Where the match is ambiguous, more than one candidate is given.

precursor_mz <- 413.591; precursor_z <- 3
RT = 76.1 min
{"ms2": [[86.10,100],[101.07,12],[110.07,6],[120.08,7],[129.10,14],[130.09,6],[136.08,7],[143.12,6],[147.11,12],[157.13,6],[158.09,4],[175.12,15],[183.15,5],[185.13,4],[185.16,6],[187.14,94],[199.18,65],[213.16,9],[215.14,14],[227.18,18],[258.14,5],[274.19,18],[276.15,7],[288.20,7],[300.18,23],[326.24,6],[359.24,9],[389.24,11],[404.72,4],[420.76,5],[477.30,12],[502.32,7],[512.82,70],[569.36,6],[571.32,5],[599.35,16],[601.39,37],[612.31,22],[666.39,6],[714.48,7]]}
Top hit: TLALIRPDALR 99%
PTMs: none
Formula: C55H99N17O15
Theoretical neutral mass: 1237.7507 Da
Cleavages seen: 8 of 10
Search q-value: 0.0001
Protein's organism: Nematostella vectensis
Measured neutral mass: 1237.751 Da
Residues whose order the peaks leave open: I5-R6, P7-D8
Peak identities: 86.10 = imm L/I, 157.13 = int(LA-CO), 158.09 = y1-NH3, 175.12 = y1, 185.13 = int(LA), 187.14 = a2, 199.18 = int(LI-CO), 215.14 = b2, 227.18 = int(LI), 288.20 = y2, 359.24 = y3, 420.76 = y7++, 477.30 = y8++, 512.82 = y9++, 569.36 = y10++, 571.32 = y5

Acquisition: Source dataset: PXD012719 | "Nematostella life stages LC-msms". Species of origin: Nematostella vectensis. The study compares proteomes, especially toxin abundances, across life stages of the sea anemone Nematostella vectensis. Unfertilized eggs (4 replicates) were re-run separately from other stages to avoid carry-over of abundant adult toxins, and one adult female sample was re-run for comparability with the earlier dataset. Proteolysis: trypsin. Setup: Q Exactive, HCD.